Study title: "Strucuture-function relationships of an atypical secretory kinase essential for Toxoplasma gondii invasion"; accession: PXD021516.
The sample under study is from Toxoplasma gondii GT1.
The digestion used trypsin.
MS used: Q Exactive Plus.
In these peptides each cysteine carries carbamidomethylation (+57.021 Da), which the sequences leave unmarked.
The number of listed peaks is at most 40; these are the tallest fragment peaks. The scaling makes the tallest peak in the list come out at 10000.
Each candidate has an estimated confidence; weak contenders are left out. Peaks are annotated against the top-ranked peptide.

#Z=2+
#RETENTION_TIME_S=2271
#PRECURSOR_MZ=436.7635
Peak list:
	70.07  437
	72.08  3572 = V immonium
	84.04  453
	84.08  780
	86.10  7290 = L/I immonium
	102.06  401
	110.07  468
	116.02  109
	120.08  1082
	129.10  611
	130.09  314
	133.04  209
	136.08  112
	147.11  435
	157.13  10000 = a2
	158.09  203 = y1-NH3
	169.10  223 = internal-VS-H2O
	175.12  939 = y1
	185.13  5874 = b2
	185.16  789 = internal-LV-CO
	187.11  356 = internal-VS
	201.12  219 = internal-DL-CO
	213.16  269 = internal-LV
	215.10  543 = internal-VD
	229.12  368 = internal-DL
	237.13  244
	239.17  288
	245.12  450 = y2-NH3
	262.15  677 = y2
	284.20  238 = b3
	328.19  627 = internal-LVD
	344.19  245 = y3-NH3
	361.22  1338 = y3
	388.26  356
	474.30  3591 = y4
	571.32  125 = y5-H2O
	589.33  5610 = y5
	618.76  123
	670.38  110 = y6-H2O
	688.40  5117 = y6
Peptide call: ALVDLVSR
Confidence in the match: 99%
Precursor error: -0.3 ppm
Bonds covered: 6 of 7
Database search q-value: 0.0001
Protein: DnaK family protein (TGGT1_226830, S7UXF0)
Organism: Toxoplasma gondii